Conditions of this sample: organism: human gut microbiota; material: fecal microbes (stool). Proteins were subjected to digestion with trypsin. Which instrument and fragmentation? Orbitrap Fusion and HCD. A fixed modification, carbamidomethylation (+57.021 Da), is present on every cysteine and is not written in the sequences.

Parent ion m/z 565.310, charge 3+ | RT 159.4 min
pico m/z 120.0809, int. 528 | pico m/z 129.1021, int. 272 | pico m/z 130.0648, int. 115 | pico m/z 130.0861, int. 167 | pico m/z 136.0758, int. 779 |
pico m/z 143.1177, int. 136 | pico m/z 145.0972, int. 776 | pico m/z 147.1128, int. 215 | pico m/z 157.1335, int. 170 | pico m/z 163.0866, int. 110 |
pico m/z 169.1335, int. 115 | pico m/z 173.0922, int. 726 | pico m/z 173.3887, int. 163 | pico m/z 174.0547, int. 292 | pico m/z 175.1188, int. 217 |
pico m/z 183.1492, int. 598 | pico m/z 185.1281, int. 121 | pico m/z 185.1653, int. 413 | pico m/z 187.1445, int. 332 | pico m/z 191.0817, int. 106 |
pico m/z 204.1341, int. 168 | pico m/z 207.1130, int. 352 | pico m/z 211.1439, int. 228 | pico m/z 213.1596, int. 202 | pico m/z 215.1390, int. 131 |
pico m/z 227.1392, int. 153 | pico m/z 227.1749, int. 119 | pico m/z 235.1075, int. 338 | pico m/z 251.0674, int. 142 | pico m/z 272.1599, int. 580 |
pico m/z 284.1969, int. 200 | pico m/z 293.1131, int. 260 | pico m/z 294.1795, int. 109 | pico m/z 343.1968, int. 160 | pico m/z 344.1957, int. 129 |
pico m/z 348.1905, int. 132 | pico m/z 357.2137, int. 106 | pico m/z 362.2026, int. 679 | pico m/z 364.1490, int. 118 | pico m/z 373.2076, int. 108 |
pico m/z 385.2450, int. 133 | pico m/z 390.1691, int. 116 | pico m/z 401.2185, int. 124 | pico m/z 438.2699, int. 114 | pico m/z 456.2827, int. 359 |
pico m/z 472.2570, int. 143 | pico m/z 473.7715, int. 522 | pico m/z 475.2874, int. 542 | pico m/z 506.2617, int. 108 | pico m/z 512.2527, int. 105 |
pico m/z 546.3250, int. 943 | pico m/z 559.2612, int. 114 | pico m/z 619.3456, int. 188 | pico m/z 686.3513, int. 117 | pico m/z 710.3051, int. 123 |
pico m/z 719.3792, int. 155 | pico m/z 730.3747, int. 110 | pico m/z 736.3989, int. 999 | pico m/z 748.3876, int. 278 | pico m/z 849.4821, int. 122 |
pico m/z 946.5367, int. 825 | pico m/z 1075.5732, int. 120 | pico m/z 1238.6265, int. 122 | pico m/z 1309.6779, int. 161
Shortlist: {"TAVIAYEPIW[Trp->Kynurenin]AIGTGK": "90%"}
Modified residues: oxidation to kynurenine on W10 | Monoisotopic mass: 1692.9087 Da | Cleavages seen: 13 of 15
Marked peaks:
pico m/z 120.0809, int. 528 ? | pico m/z 129.1021, int. 272 y1-H2O | pico m/z 130.0648, int. 115 ? | pico m/z 130.0861, int. 167 y1-NH3 | pico m/z 136.0758, int. 779 immonium Y |
pico m/z 143.1177, int. 136 ? | pico m/z 145.0972, int. 776 a2 | pico m/z 147.1128, int. 215 y1 | pico m/z 157.1335, int. 170 internal IA-CO | pico m/z 163.0866, int. 110 ? |
pico m/z 169.1335, int. 115 ? | pico m/z 173.0922, int. 726 b2 | pico m/z 173.3887, int. 163 ? | pico m/z 174.0547, int. 292 ? | pico m/z 175.1188, int. 217 ? |
pico m/z 183.1492, int. 598 internal PI-CO | pico m/z 185.1281, int. 121 internal IA | pico m/z 185.1653, int. 413 internal VI-CO | pico m/z 187.1445, int. 332 ? | pico m/z 191.0817, int. 106 ? |
pico m/z 204.1341, int. 168 y2 | pico m/z 207.1130, int. 352 internal AY-CO | pico m/z 211.1439, int. 228 internal PI | pico m/z 213.1596, int. 202 internal VI | pico m/z 215.1390, int. 131 ? |
pico m/z 227.1392, int. 153 ? | pico m/z 227.1749, int. 119 ? | pico m/z 235.1075, int. 338 internal AY | pico m/z 251.0674, int. 142 ? | pico m/z 272.1599, int. 580 b3 |
pico m/z 284.1969, int. 200 internal AVI | pico m/z 293.1131, int. 260 internal YE | pico m/z 294.1795, int. 109 ? | pico m/z 343.1968, int. 160 internal AIGT | pico m/z 344.1957, int. 129 y4-H2O |
pico m/z 348.1905, int. 132 internal IAY | pico m/z 357.2137, int. 106 ? | pico m/z 362.2026, int. 679 y4 | pico m/z 364.1490, int. 118 internal AYE | pico m/z 373.2076, int. 108 ? |
pico m/z 385.2450, int. 133 b4 | pico m/z 390.1691, int. 116 internal YEP | pico m/z 401.2185, int. 124 internal PIW[Trp->Kynurenin] | pico m/z 438.2699, int. 114 b5-H2O | pico m/z 456.2827, int. 359 b5 |
pico m/z 472.2570, int. 143 internal PIW[Trp->Kynurenin]A | pico m/z 473.7715, int. 522 y9^2 | pico m/z 475.2874, int. 542 y5 | pico m/z 506.2617, int. 108 ? | pico m/z 512.2527, int. 105 ? |
pico m/z 546.3250, int. 943 y6 | pico m/z 559.2612, int. 114 ? | pico m/z 619.3456, int. 188 b6 | pico m/z 686.3513, int. 117 ? | pico m/z 710.3051, int. 123 ? |
pico m/z 719.3792, int. 155 y7-NH3 | pico m/z 730.3747, int. 110 b7-H2O | pico m/z 736.3989, int. 999 y7 | pico m/z 748.3876, int. 278 b7 | pico m/z 849.4821, int. 122 y8 |
pico m/z 946.5367, int. 825 y9 | pico m/z 1075.5732, int. 120 y10 | pico m/z 1238.6265, int. 122 ? | pico m/z 1309.6779, int. 161 y12